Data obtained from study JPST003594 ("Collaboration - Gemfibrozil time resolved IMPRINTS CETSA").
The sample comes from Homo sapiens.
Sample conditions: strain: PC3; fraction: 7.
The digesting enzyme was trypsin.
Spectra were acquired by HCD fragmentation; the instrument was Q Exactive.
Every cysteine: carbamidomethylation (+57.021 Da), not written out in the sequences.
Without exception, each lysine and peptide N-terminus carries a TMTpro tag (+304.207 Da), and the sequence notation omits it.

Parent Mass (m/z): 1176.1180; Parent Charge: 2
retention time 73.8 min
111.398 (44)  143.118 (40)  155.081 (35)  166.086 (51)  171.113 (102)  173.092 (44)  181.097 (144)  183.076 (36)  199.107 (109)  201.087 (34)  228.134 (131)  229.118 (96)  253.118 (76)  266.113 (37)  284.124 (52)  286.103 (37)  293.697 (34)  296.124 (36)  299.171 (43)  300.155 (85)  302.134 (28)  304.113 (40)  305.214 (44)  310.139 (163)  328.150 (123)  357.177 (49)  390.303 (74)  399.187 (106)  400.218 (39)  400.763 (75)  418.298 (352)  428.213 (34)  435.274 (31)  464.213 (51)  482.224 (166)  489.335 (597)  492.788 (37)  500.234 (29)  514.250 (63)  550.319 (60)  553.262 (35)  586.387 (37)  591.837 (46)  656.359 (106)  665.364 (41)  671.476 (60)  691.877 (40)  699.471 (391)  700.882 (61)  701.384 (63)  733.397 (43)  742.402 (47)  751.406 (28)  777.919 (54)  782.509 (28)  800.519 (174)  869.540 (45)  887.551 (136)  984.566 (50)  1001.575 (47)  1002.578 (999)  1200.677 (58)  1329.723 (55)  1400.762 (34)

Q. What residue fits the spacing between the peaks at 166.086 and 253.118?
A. Spacing 87.032 -> serine (S), residue mass 87.032.

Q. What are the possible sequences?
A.
1. LAPITSDPTEATAVGAVEASF | firm

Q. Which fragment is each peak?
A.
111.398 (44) [?]  143.118 (40) [internal AV-CO]  155.081 (35) [internal AT-H2O]  166.086 (51) [y1]  171.113 (102) [internal AV]  173.092 (44) [internal AT]  181.097 (144) [internal PT-H2O]  183.076 (36) [internal EA-H2O]  199.107 (109) [internal PT]  201.087 (34) [internal EA]  228.134 (131) [internal AVG]  229.118 (96) [internal VE]  253.118 (76) [y2]  266.113 (37) [?]  284.124 (52) [internal TEA-H2O]  286.103 (37) [internal TSD-H2O]  293.697 (34) [?]  296.124 (36) [?]  299.171 (43) [internal AVGA]  300.155 (85) [internal AVE]  302.134 (28) [internal TEA]  304.113 (40) [internal TSD]  305.214 (44) [tag ion]  310.139 (163) [internal PTE-H2O]  328.150 (123) [internal PTE]  357.177 (49) [internal GAVE]  390.303 (74) [a1]  399.187 (106) [internal PTEA]  400.218 (39) [?]  400.763 (75) [?]  418.298 (352) [b1]  428.213 (34) [?]  435.274 (31) [?]  464.213 (51) [?]  482.224 (166) [?]  489.335 (597) [b2]  492.788 (37) [?]  500.234 (29) [internal PTEAT]  514.250 (63) [internal PITSD]  550.319 (60) [?]  553.262 (35) [?]  586.387 (37) [b3]  591.837 (46) [?]  656.359 (106) [?]  665.364 (41) [?]  671.476 (60) [a4]  691.877 (40) [?]  699.471 (391) [b4]  700.882 (61) [?]  701.384 (63) [?]  733.397 (43) [?]  742.402 (47) [?]  751.406 (28) [?]  777.919 (54) [?]  782.509 (28) [b5-H2O]  800.519 (174) [b5]  869.540 (45) [b6-H2O]  887.551 (136) [b6]  984.566 (50) [b7-H2O]  1001.575 (47) [?]  1002.578 (999) [b7]  1200.677 (58) [b9]  1329.723 (55) [b10]  1400.762 (34) [b11]

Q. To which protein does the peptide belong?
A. Pyruvate kinase PKM (PKM, P14618), residues 401 to 421.

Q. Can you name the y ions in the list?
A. y1 and y2.

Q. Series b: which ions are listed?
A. b1, b2, b3, b4, b5, b6, b7, b9, b10 and b11.